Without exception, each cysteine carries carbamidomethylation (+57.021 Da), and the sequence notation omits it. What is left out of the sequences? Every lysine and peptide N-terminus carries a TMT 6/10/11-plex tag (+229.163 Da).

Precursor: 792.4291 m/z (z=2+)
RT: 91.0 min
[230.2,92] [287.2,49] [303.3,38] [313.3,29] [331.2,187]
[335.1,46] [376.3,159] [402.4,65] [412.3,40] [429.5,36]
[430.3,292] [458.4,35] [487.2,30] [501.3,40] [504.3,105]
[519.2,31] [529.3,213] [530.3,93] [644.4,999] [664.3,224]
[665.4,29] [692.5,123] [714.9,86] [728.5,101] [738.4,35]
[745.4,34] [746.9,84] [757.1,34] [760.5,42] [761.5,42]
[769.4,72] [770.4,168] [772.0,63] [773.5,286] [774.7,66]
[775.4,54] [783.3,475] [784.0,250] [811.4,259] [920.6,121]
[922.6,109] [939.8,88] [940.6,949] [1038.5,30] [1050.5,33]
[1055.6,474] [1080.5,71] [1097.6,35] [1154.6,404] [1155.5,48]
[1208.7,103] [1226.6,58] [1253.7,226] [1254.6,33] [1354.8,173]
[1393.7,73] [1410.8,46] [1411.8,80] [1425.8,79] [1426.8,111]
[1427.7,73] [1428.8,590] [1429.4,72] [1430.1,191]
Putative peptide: TVVDEFCQK [99%]
Modifications: only the fixed ones | Elemental formula: C64[13C]8H116N14[15N]2O21S | Monoisotopic mass: 1582.8431 Da | Share of listed intensity explained: 65% | Bond coverage: 8 of 8 | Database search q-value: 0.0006 | Source protein: Serine/threonine-protein phosphatase PP1 isozyme 9 (PAPYR_125, A0ABQ8UUX6) | Position in protein: 674-682 | Residues whose order the peaks leave open: none
Fragment annotation: 303.3 -> a1 | 331.2 -> b1 | 376.3 -> y1 | 402.4 -> a2 | 412.3 -> b2-H2O | 430.3 -> b2 | 487.2 -> y2-NH3 | 501.3 -> a3 | 504.3 -> y2 | 529.3 -> b3 | 530.3 -> b3 isotope | 644.4 -> b4 | 664.3 -> y3 | 665.4 -> y3 isotope | 773.5 -> b5 | 783.3 -> parent-H2O++ | 811.4 -> y4 | 920.6 -> b6 | 922.6 -> y5-H2O | 940.6 -> y5 | 1038.5 -> y6-NH3 | 1055.6 -> y6 | 1080.5 -> b7 | 1154.6 -> y7 | 1155.5 -> y7 isotope | 1208.7 -> b8 | 1253.7 -> y8 | 1254.6 -> y8 isotope

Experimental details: Derived from Paratrimastix pyriformis. Experimental condition: material: cells; tmt channels: differential centrifugation subcellular fractions (LOPIT). The protease here was trypsin. Instrument: Orbitrap Fusion; fragmentation: CID. Fragment m/z values are accurate only to about 0.5.